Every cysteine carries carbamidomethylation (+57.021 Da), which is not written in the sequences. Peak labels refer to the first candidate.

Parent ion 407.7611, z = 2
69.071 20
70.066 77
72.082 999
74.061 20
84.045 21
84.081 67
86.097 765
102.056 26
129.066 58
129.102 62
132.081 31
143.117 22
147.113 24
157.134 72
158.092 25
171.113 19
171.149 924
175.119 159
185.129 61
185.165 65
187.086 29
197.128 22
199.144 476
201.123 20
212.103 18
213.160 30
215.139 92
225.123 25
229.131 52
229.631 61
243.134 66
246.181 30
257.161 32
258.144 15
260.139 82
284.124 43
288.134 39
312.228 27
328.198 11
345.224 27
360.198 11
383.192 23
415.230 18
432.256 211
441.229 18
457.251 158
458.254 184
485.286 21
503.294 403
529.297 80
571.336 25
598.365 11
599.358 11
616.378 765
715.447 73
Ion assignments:
72.082 immonium V
171.149 a2+
616.378 y6+
86.097 immonium L/I
199.144 b2+
503.294 y5+
432.256 y4+
175.119 y1+
715.447 y7+
157.134 internal-IA-CO
185.165 internal-VI-CO
185.129 internal-IA
257.161 y2-NH3+
213.160 internal-VI
345.224 y3+
312.228 b3+
158.092 y1-NH3+
143.117 internal-AV-CO
485.286 y5-H2O+
171.113 internal-AV
415.230 y4-NH3+
258.144 internal-SAV
328.198 y3-NH3+
598.365 y6-H2O+
Top candidate: VVIASAVR, 0.99
PTMs: none
Calculated mass: 813.5072 Da
Precursor error: +0.5 ppm
Share of listed intensity explained: 78%
Bonds covered: 6 of 7
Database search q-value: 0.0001
Protein: acetyl-CoA C-acyltransferase (MXAN_5135, Q1D234)
Protein positions: 14-21
Protein's organism: Myxococcus xanthus
Neutral mass: 813.508 Da
Order taken from the database: A6-V7

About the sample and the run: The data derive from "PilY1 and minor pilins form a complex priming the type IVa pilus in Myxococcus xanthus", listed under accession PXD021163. The sample under study is from Myxococcus xanthus DK 1622. Conditions of this sample: strain: DK1622 derivative. Proteolysis: trypsin. Spectra were acquired on Q Exactive.